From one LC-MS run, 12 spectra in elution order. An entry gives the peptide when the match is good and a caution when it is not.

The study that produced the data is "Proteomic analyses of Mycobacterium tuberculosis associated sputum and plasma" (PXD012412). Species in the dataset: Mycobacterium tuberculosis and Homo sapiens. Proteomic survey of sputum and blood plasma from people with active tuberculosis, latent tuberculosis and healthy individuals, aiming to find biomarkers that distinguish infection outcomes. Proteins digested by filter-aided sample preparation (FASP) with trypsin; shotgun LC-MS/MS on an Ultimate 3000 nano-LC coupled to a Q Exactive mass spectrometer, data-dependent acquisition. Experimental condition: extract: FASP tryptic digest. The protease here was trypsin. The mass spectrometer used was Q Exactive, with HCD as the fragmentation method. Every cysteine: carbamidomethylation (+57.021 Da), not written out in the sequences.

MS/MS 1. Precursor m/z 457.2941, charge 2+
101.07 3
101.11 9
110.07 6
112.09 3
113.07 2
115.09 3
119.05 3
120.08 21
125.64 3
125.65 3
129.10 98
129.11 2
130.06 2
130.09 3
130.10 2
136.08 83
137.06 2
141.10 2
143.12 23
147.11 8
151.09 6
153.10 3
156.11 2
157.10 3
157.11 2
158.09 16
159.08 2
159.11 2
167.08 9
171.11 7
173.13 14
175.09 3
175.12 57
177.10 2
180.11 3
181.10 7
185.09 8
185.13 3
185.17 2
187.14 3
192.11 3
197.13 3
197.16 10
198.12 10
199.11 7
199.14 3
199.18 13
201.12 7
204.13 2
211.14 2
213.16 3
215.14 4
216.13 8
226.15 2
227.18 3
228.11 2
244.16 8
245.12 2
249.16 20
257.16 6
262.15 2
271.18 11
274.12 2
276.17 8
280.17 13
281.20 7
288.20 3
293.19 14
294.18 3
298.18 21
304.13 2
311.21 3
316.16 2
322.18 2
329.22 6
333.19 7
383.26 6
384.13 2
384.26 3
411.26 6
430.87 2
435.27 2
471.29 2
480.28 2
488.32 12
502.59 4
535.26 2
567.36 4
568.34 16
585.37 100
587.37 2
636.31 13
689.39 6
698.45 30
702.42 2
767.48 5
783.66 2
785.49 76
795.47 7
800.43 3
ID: KSLPSLLR [99%]
Modified residues: none | Mass error: -2.2 ppm | Backbone bonds with an ion: 6 of 7 | Protein match: C5a anaphylatoxin chemotactic receptor 1 (C5AR1, P21730)
Peak identities:
| m/z | ion |
|---|---|
| 585.37 | y5 |
| 785.49 | y7 |
| 175.12 | y1 |
| 698.45 | y6 |
| 298.18 | internal SLP |
| 158.09 | y1-NH3 |
| 568.34 | y5-NH3 |
| 173.13 | internal SL-CO |
| 293.19 | y5++ |
| 199.18 | internal LL-CO |
| 280.17 | internal SLP-H2O |
| 488.32 | y4 |
| 271.18 | y2-NH3 |
| 198.12 | b2-H2O |
| 101.11 | a1 |
| 167.08 | internal PS-H2O |
| 185.09 | internal PS |
| 216.13 | b2 |
| 201.12 | internal SL |
| 199.11 | b2-NH3 |
| 411.26 | internal LPSL |
| 329.22 | b3 |
| 767.48 | y7-H2O |
| 567.36 | y5-H2O |
| 157.10 | internal PS-CO |
| 311.21 | b3-H2O |
| 288.20 | y2 |
| 384.26 | y3-NH3 |
| 112.09 | imm(R-NH3) |
| 227.18 | internal LL |
| 129.11 | imm(R) |
| 157.11 | y1-H2O |
| 211.14 | internal LP |
| 471.29 | y4-NH3 |

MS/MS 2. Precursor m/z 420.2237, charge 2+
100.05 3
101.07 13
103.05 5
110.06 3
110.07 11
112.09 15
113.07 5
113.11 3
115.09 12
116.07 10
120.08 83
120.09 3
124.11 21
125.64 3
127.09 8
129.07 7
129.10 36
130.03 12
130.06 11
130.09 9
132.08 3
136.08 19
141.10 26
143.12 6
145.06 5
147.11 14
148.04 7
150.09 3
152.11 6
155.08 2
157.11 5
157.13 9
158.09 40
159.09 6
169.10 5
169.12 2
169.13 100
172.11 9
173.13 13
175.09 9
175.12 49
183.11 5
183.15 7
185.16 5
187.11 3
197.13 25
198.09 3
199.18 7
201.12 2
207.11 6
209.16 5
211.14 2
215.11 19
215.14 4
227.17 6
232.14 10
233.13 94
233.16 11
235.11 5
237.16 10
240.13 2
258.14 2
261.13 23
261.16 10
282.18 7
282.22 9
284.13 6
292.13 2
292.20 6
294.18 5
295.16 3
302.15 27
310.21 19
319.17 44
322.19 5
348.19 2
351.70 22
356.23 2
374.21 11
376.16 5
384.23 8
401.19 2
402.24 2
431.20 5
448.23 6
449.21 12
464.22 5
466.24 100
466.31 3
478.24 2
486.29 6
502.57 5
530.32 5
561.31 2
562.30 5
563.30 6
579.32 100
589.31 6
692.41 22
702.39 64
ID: M[+15.9949]LLFSGR [99%]
Modified residues: oxidation on M1 | Mass error: -5.1 ppm | Backbone bonds with an ion: 6 of 6 | Protein match: Matrix metalloproteinase-9 (MMP9, P14780)
Peak identities:
| m/z | ion |
|---|---|
| 579.32 | y5 |
| 466.24 | y4 |
| 233.13 | a2 |
| 120.08 | imm(F) |
| 175.12 | y1 |
| 319.17 | y3 |
| 158.09 | y1-NH3 |
| 302.15 | y3-NH3 |
| 197.13 | b2-CH4SO |
| 261.13 | b2 |
| 692.41 | y6 |
| 310.21 | b3-CH4SO |
| 215.11 | y2-NH3 |
| 112.09 | imm(R-NH3) |
| 449.21 | y4-NH3 |
| 233.16 | internal LF-CO |
| 374.21 | b3 |
| 232.14 | y2 |
| 261.16 | internal LF |
| 199.18 | internal LL-CO |
| 448.23 | y4-H2O |
| 227.17 | internal LL |
| 207.11 | internal FS-CO |
| 562.30 | y5-NH3 |
| 235.11 | internal FS |
| 145.06 | internal SG |
| 157.11 | y1-H2O |
| 561.31 | y5-H2O |
| 292.13 | internal FSG |
| 348.19 | internal LFS |

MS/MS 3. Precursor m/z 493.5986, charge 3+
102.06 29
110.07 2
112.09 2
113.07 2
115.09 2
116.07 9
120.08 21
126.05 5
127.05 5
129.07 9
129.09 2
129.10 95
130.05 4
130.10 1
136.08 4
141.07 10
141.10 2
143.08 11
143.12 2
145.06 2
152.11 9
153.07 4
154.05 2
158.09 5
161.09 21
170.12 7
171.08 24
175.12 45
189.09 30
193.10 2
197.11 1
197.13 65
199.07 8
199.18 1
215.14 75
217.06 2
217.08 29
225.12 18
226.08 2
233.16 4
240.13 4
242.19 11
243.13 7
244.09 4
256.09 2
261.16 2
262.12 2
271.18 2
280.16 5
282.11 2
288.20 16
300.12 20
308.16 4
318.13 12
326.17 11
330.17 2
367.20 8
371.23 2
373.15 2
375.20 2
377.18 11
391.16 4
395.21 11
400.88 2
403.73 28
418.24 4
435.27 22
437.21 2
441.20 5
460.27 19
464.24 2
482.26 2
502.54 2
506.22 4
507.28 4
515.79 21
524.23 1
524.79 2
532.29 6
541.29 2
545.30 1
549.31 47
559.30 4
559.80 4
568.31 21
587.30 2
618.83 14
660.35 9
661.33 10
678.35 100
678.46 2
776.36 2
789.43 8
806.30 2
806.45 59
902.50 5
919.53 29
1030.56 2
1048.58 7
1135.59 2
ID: ELTSELKENFIR [99%]
Modified residues: none | Mass error: -2.5 ppm | Backbone bonds with an ion: 10 of 11 | Protein match: Neutrophil gelatinase-associated lipocalin (LCN2, P80188)
Peak identities:
| m/z | ion |
|---|---|
| 678.35 | y5 |
| 215.14 | a2 |
| 806.45 | y6 |
| 549.31 | y4 |
| 175.12 | y1 |
| 189.09 | internal TS |
| 919.53 | y7 |
| 102.06 | a1 |
| 217.08 | internal SE |
| 403.73 | y6++ |
| 171.08 | internal TS-H2O |
| 435.27 | y3 |
| 568.31 | y9++ |
| 161.09 | internal TS-CO |
| 120.08 | imm(F) |
| 515.79 | y8-H2O++ |
| 300.12 | internal TSE-H2O |
| 460.27 | y7++ |
| 225.12 | b2-H2O |
| 288.20 | y2 |
| 618.83 | y10++ |
| 318.13 | internal TSE |
| 326.17 | b3-H2O |
| 242.19 | internal LK |
| 395.21 | y6-NH3++ |
| 661.33 | y5-NH3 |
| 660.35 | y5-H2O |
| 789.43 | y6-NH3 |
| 199.07 | internal SE-H2O |
| 243.13 | b2 |
| 1048.58 | y8 |
| 532.29 | y4-NH3 |
| 902.50 | y7-NH3 |
| 158.09 | y1-NH3 |
| 418.24 | y3-NH3 |
| 391.16 | internal ENF |
| 559.80 | y9-NH3++ |
| 244.09 | internal EN |
| 559.30 | y9-H2O++ |
| 233.16 | internal FI-CO |
| 261.16 | internal FI |
| 271.18 | y2-NH3 |
| 375.20 | internal NFI |
| 373.15 | internal ENF-H2O |
| 1030.56 | y8-H2O |
| 112.09 | imm(R-NH3) |
| 226.08 | internal EN-H2O |
| 330.17 | internal SEL |
| 524.79 | y8++ |
| 371.23 | internal ELK |
| 262.12 | internal NF |

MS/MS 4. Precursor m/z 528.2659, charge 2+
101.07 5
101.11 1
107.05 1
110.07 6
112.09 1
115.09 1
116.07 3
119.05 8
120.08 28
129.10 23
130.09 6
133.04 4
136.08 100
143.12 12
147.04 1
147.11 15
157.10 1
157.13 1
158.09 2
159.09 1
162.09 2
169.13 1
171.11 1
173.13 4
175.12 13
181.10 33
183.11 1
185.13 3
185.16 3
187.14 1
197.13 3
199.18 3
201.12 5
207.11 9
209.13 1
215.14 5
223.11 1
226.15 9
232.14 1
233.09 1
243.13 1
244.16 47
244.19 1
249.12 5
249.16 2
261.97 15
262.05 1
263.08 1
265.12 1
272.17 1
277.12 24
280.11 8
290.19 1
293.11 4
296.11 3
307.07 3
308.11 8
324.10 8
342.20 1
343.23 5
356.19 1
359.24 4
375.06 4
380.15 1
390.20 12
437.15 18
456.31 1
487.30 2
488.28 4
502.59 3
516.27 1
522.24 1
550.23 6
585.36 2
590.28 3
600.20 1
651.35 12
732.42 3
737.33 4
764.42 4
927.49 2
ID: YCFEIVPK [99%]
Modified residues: only the fixed ones | Mass error: +1.4 ppm | Backbone bonds with an ion: 6 of 7 | Protein match: Receptor-type tyrosine-protein phosphatase eta (PTPRJ, Q12913)
Peak identities:
| m/z | ion |
|---|---|
| 136.08 | imm(Y) |
| 244.16 | y2 |
| 120.08 | imm(F) |
| 129.10 | y1-H2O |
| 437.15 | internal CFE |
| 147.11 | y1 |
| 390.20 | internal FEI |
| 226.15 | y2-H2O |
| 324.10 | b2 |
| 550.23 | internal CFEI |
| 130.09 | y1-NH3 |
| 343.23 | y3 |
| 133.04 | imm(C(cam)) |
| 732.42 | y6 |
| 296.11 | a2 |
| 585.36 | y5 |
| 600.20 | b4 |
| 101.11 | imm(K) |
| 456.31 | y4 |

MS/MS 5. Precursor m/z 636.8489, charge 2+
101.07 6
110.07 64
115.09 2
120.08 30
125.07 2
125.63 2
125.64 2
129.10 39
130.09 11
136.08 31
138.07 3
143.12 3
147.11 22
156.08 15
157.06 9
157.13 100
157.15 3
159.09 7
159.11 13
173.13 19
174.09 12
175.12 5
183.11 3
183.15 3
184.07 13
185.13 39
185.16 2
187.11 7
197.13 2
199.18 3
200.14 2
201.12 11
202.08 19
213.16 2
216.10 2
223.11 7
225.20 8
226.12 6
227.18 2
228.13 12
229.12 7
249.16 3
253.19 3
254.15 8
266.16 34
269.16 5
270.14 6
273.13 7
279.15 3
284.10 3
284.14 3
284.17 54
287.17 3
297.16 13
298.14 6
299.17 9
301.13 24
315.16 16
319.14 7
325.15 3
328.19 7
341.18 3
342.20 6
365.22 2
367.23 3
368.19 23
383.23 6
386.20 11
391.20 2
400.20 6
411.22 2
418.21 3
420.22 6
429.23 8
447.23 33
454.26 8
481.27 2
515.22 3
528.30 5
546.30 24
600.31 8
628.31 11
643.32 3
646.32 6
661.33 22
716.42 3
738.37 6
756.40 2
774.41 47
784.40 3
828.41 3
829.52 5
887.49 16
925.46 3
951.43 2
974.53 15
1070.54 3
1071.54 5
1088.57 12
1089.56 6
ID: ALNSIIDVYHK [99%]
Modified residues: none | Mass error: -3.3 ppm | Backbone bonds with an ion: 9 of 10 | Protein match: Protein S100-A8 (S100A8, P05109)
Peak identities:
| m/z | ion |
|---|---|
| 157.13 | a2 |
| 110.07 | imm(H) |
| 284.17 | y2 |
| 774.41 | y6 |
| 129.10 | y1-H2O |
| 185.13 | b2 |
| 266.16 | y2-H2O |
| 447.23 | y3 |
| 136.08 | imm(Y) |
| 301.13 | internal YH |
| 546.30 | y4 |
| 368.19 | b4-H2O |
| 147.11 | y1 |
| 661.33 | y5 |
| 173.13 | internal SI-CO |
| 202.08 | internal NS |
| 315.16 | internal LNS |
| 887.49 | y7 |
| 974.53 | y8 |
| 297.16 | internal LNS-H2O |
| 184.07 | internal NS-H2O |
| 1088.57 | y9 |
| 174.09 | internal NS-CO |
| 228.13 | internal LN |
| 130.09 | y1-NH3 |
| 386.20 | b4 |
| 201.12 | internal SI |
| 299.17 | b3 |
| 328.19 | internal IDV |
| 273.13 | internal YH-CO |
| 229.12 | internal ID |
| 342.20 | internal IID |
| 400.20 | internal VYH |
| 1071.54 | y9-NH3 |
| 643.32 | y5-H2O |
| 199.18 | internal II-CO |
| 183.11 | internal SI-H2O |
| 515.22 | internal DVYH |
| 200.14 | internal LN-CO |
| 481.27 | b5-H2O |
| 756.40 | y6-H2O |
| 227.18 | internal II |

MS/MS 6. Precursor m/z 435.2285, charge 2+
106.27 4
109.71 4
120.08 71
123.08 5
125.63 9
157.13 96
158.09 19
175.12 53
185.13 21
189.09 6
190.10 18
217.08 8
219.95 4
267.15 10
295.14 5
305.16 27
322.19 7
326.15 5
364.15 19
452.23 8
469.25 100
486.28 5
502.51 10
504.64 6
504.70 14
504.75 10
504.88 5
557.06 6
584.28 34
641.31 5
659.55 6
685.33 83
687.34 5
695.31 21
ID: ALTDFFR [99%]
Modified residues: none | Mass error: -2.1 ppm | Backbone bonds with an ion: 5 of 6 | Protein match: Grancalcin (GCA, P28676)
Peak identities:
| m/z | ion |
|---|---|
| 469.25 | y3 |
| 157.13 | a2 |
| 685.33 | y5 |
| 120.08 | imm(F) |
| 175.12 | y1 |
| 584.28 | y4 |
| 305.16 | y2-NH3 |
| 185.13 | b2 |
| 158.09 | y1-NH3 |
| 364.15 | internal TDF |
| 267.15 | internal FF-CO |
| 217.08 | internal TD |
| 452.23 | y3-NH3 |
| 322.19 | y2 |
| 189.09 | internal TD-CO |
| 295.14 | internal FF |

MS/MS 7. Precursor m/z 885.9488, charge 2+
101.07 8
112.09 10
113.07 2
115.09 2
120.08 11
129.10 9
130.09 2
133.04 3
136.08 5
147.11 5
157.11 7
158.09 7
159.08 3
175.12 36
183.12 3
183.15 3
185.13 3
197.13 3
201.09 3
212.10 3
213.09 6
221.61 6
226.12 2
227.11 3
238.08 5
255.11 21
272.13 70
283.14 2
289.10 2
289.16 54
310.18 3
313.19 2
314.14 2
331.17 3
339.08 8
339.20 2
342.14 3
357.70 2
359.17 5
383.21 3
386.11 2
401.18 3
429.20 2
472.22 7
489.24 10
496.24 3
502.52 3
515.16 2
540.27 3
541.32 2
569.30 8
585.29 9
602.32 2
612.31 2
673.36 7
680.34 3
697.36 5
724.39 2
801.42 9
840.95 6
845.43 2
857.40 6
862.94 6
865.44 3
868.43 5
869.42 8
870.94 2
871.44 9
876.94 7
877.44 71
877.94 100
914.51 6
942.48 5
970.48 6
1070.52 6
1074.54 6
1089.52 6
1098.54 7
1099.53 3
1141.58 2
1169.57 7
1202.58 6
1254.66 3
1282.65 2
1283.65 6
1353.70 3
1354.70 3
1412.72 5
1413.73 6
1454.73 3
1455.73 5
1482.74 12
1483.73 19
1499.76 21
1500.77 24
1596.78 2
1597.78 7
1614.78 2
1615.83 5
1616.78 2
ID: RDSPIQCIQAIAENR [99%]
Modified residues: only the fixed ones | Mass error: -0.7 ppm | Backbone bonds with an ion: 13 of 14 | Protein match: Lactotransferrin (LTF, P02788)
Peak identities:
| m/z | ion |
|---|---|
| 877.94 | p-NH3++ M+1 |
| 877.44 | p-NH3++ |
| 272.13 | b2 |
| 289.16 | y2 |
| 175.12 | y1 |
| 1500.77 | y13 M+1 |
| 1499.76 | y13 |
| 255.11 | b2-NH3 |
| 1483.73 | b13 M+1 |
| 1482.74 | b13 |
| 489.24 | y4 |
| 112.09 | imm(R-NH3) |
| 801.42 | y7 |
| 585.29 | b10++ |
| 569.30 | b5 |
| 101.07 | imm(Q) |
| 1098.54 | b9 |
| 158.09 | y1-NH3 |
| 472.22 | y4-NH3 |
| 876.94 | p-H2O++ |
| 157.11 | y1-H2O |
| 1597.78 | y14-NH3 |
| 673.36 | y6 |
| 1169.57 | b10 |
| 857.40 | b7 |
| 1074.54 | y9 |
| 970.48 | b8 |
| 914.51 | y8 |
| 1413.73 | y12 M+1 |
| 1202.58 | y10 |
| 697.36 | b6 |
| 1412.72 | y12 |
| 359.17 | b3 |
| 942.48 | a8 |
| 331.17 | a3 |
| 1254.66 | a11 |
| 680.34 | b6-NH3 |
| 201.09 | internal AE |
| 1354.70 | b12 M+1 |
| 1353.70 | b12 |
| 133.04 | imm(C(cam)) |
| 185.13 | internal AI |
| 1454.73 | a13 |
| 401.18 | y3-NH3 |
| 342.14 | b3-NH3 |
| 1282.65 | b11 |
| 602.32 | y5 |
| 1141.58 | a10 |
| 1596.78 | b14 |
| 313.19 | internal IQA |
| 339.20 | internal PIQ |
| 289.10 | internal QC |
| 429.20 | b7++ |
| 1614.78 | y14 |

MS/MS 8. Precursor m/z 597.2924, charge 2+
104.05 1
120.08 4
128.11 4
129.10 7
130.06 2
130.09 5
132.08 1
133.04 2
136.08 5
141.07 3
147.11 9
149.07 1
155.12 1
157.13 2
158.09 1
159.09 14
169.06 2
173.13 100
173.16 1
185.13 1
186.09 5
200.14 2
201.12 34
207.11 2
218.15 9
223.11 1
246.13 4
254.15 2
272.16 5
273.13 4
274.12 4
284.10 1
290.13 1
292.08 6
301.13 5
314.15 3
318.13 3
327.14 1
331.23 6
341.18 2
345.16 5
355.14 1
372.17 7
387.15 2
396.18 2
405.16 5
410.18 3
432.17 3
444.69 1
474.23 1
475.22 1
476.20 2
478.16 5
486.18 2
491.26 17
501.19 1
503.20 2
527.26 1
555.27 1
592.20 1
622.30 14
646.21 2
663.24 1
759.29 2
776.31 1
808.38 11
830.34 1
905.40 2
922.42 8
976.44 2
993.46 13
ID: LSANSQSPDFK [90%]
Modified residues: none | Mass error: -1.8 ppm | Backbone bonds with an ion: 4 of 10 | Protein match: Coiled-coil domain-containing protein 102B (CCDC102B, Q68D86)
Peak identities:
| m/z | ion |
|---|---|
| 173.13 | a2 |
| 201.12 | b2 |
| 993.46 | y9 |
| 808.38 | y7 |
| 147.11 | y1 |
| 922.42 | y8 |
| 129.10 | y1-H2O |
| 130.09 | y1-NH3 |
| 272.16 | b3 |
| 186.09 | internal AN |
| 120.08 | imm(F) |
| 396.18 | y7-NH3++ |
| 905.40 | y8-NH3 |
| 254.15 | b3-H2O |
| 976.44 | y9-NH3 |
| 158.09 | internal AN-CO |

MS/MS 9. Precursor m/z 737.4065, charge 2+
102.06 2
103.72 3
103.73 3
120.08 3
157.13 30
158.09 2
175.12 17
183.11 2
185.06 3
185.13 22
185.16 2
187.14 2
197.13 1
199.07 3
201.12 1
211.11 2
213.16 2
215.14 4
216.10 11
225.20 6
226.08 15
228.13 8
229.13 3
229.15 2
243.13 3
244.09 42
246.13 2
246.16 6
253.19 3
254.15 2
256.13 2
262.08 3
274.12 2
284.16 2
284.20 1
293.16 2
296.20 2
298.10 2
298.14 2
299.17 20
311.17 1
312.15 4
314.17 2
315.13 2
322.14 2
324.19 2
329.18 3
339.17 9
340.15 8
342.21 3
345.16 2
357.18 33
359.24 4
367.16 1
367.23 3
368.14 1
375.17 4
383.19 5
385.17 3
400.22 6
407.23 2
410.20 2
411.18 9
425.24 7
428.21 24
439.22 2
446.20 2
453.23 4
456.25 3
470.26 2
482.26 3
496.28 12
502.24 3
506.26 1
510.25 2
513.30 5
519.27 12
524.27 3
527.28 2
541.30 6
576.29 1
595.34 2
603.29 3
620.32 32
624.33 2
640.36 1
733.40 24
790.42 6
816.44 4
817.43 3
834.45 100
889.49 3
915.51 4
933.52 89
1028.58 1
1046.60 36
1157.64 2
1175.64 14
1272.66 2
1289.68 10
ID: LALADGVTMQVTVR [90%]
Modified residues: none | Mass error: -2.5 ppm | Backbone bonds with an ion: 5 of 13 | Protein match: Coatomer subunit gamma-2 (COPG2, Q9UBF2)
Peak identities:
| m/z | ion |
|---|---|
| 834.45 | y7 |
| 933.52 | y8 |
| 244.09 | internal ADG |
| 357.18 | internal LADG |
| 157.13 | a2 |
| 733.40 | y6 |
| 185.13 | b2 |
| 175.12 | y1 |
| 1289.68 | y12 |
| 541.30 | b6 |
| 513.30 | a6 |
| 915.51 | y8-H2O |
| 816.44 | y7-H2O |
| 817.43 | y7-NH3 |
| 329.18 | internal QVT |
| 158.09 | y1-NH3 |
| 1272.66 | y12-NH3 |
| 311.17 | internal QVT-H2O |
| 640.36 | b7 |

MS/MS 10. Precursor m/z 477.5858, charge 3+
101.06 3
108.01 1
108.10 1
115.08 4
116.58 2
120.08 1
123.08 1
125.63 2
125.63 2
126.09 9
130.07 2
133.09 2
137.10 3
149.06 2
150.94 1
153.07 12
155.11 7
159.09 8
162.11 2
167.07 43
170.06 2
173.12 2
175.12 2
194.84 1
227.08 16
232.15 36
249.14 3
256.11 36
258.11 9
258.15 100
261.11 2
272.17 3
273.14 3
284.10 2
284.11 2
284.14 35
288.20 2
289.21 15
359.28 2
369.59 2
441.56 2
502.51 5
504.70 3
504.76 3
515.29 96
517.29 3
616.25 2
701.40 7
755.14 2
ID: unassigned

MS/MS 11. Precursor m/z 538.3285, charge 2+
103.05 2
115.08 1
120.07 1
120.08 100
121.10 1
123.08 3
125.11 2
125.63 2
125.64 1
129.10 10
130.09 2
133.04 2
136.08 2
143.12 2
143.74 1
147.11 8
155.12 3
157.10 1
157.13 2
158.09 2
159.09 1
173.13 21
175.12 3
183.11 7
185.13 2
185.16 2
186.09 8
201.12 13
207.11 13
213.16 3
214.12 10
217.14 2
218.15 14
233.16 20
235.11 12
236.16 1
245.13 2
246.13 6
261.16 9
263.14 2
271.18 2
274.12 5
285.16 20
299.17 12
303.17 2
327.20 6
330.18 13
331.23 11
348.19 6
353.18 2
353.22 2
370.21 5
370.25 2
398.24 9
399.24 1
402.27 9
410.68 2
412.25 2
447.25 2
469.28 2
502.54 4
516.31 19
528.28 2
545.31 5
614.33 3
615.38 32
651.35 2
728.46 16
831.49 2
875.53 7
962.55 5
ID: LSFLVNALAK [99%]
Modified residues: none | Mass error: -1.2 ppm | Backbone bonds with an ion: 9 of 9 | Protein match: BPI fold-containing family B member 1 (BPIFB1, Q8TDL5)
Peak identities:
| m/z | ion |
|---|---|
| 120.08 | imm(F) |
| 615.38 | y6 |
| 173.13 | a2 |
| 233.16 | internal FL-CO |
| 285.16 | internal VNA |
| 516.31 | y5 |
| 728.46 | y7 |
| 218.15 | y2 |
| 201.12 | b2 |
| 330.18 | b3-H2O |
| 207.11 | internal SF-CO |
| 235.11 | internal SF |
| 299.17 | internal NAL |
| 331.23 | y3 |
| 214.12 | internal VN |
| 129.10 | y1-H2O |
| 398.24 | internal LVNA |
| 261.16 | internal FL |
| 402.27 | y4 |
| 147.11 | y1 |
| 186.09 | internal NA |
| 875.53 | y8 |
| 183.11 | b2-H2O |
| 327.20 | internal LVN |
| 348.19 | b3 |
| 370.21 | internal NALA |
| 962.55 | y9 |
| 213.16 | internal LV |
| 185.16 | internal LV-CO |
| 185.13 | internal AL |
| 158.09 | internal NA-CO |
| 130.09 | y1-NH3 |
| 157.13 | internal AL-CO |

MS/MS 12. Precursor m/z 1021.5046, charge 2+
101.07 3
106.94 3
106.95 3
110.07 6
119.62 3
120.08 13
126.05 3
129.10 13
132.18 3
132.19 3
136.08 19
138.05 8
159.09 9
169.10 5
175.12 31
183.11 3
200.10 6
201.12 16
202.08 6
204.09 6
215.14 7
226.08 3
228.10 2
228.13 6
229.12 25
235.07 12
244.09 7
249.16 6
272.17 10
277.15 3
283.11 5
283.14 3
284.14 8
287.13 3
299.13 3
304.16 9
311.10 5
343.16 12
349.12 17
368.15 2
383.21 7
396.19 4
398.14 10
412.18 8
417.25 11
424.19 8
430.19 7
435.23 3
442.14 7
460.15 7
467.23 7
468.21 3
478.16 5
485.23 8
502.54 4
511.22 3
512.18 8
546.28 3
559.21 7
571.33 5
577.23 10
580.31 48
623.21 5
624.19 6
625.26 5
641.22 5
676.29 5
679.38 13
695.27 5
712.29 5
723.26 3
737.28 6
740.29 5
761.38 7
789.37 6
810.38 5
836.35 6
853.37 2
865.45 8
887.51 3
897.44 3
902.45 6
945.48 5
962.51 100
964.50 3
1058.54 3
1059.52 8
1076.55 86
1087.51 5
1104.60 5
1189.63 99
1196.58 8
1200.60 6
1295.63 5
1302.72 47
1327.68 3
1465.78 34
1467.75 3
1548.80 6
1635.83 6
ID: VENSM[+15.9949]YIINPWVYLER [99%]
Modified residues: oxidation on M5 | Mass error: -1.6 ppm | Backbone bonds with an ion: 14 of 15 | Protein match: Protein LEG1 homolog (LEG1, Q6P5S2)
Peak identities:
| m/z | ion |
|---|---|
| 962.51 | y7 |
| 1189.63 | y9 |
| 1076.55 | y8 |
| 580.31 | y4 |
| 1302.72 | y10 |
| 1465.78 | y11 |
| 175.12 | y1 |
| 229.12 | b2 |
| 136.08 | imm(Y) |
| 349.12 | internal NSM[+15.9949] |
| 201.12 | a2 |
| 679.38 | y5 |
| 343.16 | b3 |
| 235.07 | internal SM[+15.9949] |
| 417.25 | y3 |
| 577.23 | b5 |
| 398.14 | internal SM[+15.9949]Y |
| 159.09 | imm(W) |
| 304.16 | y2 |
| 284.14 | internal PW |
| 512.18 | internal NSM[+15.9949]Y |
| 1059.52 | y8-NH3 |
| 424.19 | internal M[+15.9949]YI |
| 865.45 | y6 |
| 412.18 | b4-H2O |
| 383.21 | internal PWV |
| 559.21 | b5-H2O |
| 244.09 | internal EN |
| 430.19 | b4 |
| 836.35 | b7-NH3 |
| 789.37 | b7-CH4SO |
| 202.08 | internal NS |
| 249.16 | internal YI-CO |
| 228.13 | internal IN |
| 311.10 | internal M[+15.9949]Y |
| 740.29 | b6 |
| 676.29 | b6-CH4SO |
| 478.16 | internal ENSM[+15.9949] |
| 283.11 | internal M[+15.9949]Y-CO |
| 945.48 | y7-NH3 |
| 287.13 | y2-NH3 |
| 277.15 | internal YI |
| 226.08 | internal EN-H2O |
| 1058.54 | y8-H2O |
| 723.26 | b6-NH3 |
| 853.37 | b7 |